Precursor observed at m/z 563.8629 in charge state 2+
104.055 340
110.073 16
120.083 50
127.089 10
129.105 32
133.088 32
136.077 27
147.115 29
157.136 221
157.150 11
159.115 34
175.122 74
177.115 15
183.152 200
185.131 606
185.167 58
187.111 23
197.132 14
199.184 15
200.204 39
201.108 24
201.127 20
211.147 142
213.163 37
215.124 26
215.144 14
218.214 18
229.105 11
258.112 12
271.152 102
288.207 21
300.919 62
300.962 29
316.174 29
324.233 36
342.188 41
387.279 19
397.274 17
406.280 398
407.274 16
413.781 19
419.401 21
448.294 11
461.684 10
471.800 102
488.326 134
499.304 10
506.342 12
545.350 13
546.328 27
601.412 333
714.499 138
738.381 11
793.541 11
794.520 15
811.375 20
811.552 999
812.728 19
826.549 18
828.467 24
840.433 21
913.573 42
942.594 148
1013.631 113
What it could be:
- IAMPILTVLR (very high)
Modifications: none; Chemical formula: C52H95N13O12S; Calculated monoisotopic mass: 1125.6944 Da; Matched intensity: 83%; Cleavages seen: 9 of 9; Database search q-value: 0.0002; Measured neutral mass: 1125.711 Da; Order not shown by the fragments: none
Labelled peaks:
175.12 y1
288.21 y2
387.28 y3
488.33 y4
601.41 y5
714.50 y6
811.55 y7
406.28 y7^2
942.59 y8
471.80 y8^2
1013.63 y9
185.13 b2
316.17 b3
793.54 y7-H2O
794.52 y7-NH3
397.27 y7-H2O^2
157.14 a2
183.15 int. PI-CO
185.17 int. VL-CO
197.13 int. LT-H2O
201.11 int. MP-CO
201.13 int. TV
211.15 int. PI
213.16 int. VL
215.14 int. LT
229.11 int. MP
324.23 int. PIL
342.19 int. MPI
104.06 immonium M

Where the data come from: Digest: trypsin. For these measurements the instrument was Q Exactive HF-X and fragmentation was done by HCD.